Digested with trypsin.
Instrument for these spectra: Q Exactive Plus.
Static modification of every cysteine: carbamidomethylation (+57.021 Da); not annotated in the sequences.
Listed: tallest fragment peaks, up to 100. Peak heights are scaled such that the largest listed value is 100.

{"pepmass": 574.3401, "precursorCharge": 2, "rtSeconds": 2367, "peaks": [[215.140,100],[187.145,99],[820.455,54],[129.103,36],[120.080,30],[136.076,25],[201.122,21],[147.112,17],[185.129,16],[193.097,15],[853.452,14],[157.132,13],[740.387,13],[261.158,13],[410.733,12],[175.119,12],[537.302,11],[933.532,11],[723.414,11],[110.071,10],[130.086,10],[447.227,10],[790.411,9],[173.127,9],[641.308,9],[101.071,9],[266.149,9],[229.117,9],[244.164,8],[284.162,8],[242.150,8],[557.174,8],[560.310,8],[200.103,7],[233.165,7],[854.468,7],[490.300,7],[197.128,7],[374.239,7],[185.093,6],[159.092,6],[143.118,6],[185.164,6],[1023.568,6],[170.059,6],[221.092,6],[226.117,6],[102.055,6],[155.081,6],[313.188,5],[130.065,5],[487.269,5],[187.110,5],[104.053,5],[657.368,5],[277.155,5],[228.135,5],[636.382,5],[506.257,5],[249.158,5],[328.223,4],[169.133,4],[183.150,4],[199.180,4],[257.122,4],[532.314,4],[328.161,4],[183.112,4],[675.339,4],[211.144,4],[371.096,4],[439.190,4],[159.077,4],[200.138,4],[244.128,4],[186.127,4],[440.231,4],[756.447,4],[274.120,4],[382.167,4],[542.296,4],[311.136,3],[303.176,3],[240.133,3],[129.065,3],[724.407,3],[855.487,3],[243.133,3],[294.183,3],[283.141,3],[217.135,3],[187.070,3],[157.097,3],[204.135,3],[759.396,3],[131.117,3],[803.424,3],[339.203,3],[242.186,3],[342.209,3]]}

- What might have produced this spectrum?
  TLLPSVYLNK [firm]

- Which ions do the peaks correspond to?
  b2+ 215.140 | a2+ 187.145 | y7+ 820.455 | y1-H2O+ 129.103 | imm Y 136.076 | y1+ 147.112 | y2+ 261.158 | y7++ 410.733 | y4+ 537.302 | y8+ 933.532 | y6+ 723.414 | y1-NH3+ 130.086 | int. PSVY 447.227 | int. PSV-H2O 266.149 | int. PSV 284.162 | int. PSVYL 560.310 | b2-H2O+ 197.128 | y3+ 374.239 | int. PS 185.093 | int. SV 187.110 | int. YL 277.155 | int. LN 228.135 | y5+ 636.382 | int. YL-CO 249.158 | b3+ 328.223 | int. LP-CO 183.150 | int. LP 211.144 | int. LN-CO 200.138 | y2-NH3+ 244.128 | int. PS-CO 157.097 | y7-NH3+ 803.424

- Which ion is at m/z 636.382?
  The ion y5+ gives the peak at m/z 636.382; it corresponds to the last 5 residues (VYLNK), charge 1+.

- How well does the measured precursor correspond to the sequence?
  By calculation the m/z is 574.3397, which means an error of +0.7 ppm.

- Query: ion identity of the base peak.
  mz=215.140; ion=b2+; description=the first 2 residues (TL), charge 1+

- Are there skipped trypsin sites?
  No missed cleavages.